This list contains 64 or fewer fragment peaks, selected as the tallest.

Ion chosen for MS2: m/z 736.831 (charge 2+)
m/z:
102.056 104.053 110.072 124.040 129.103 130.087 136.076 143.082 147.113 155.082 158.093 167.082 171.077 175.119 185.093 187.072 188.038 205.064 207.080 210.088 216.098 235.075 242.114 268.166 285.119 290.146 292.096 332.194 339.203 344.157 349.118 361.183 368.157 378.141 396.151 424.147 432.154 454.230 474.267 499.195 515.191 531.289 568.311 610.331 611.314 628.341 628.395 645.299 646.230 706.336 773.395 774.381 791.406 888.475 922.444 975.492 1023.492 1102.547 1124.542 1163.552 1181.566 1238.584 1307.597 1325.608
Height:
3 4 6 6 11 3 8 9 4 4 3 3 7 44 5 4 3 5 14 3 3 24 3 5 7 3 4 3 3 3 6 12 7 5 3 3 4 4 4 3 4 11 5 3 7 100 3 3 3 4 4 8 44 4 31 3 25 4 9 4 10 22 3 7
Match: M(ox)SGGTTMYPGIADR
Confidence: 50%
Lower-ranked matches: M(ox)SGGTTMYPGLADR [50%]
Precursor neutral mass: 1471.647 Da
Annotation under the best match:
- 104.05: M immonium
- 136.08: Y immonium
- 155.08: int(PG)
- 158.09: y1-NH3
- 171.08: b2-CH4SO
- 175.12: y1
- 187.07: int(AD)
- 207.08: a2
- 216.10: int(GGT)
- 235.08: b2
- 268.17: int(PGI)
- 285.12: b4-CH4SO
- 290.15: y2
- 292.10: b3
- 339.20: int(PGIA)
- 344.16: y3-NH3
- 349.12: b4
- 361.18: y3
- 432.15: b5-H2O
- 454.23: int(PGIAD)
- 474.27: y4
- 531.29: y5
- 610.33: y6-H2O
- 611.31: y6-NH3
- 628.34: y6
- 773.40: y7-H2O
- 774.38: y7-NH3
- 791.41: y7
- 922.44: y8
- 1023.49: y9
- 1124.54: y10
- 1163.55: y11-H2O
- 1181.57: y11
- 1238.58: y12
- 1307.60: y13-H2O
- 1325.61: y13

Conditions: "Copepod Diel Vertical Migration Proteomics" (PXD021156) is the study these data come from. Experimental condition: organism: Pleuromamma xiphias; material: whole body (single copepod); setting: open ocean, subtropical Atlantic, plankton tow. enzyme=trypsin. Fragmentation was carried out by HCD, with Q Exactive as the instrument.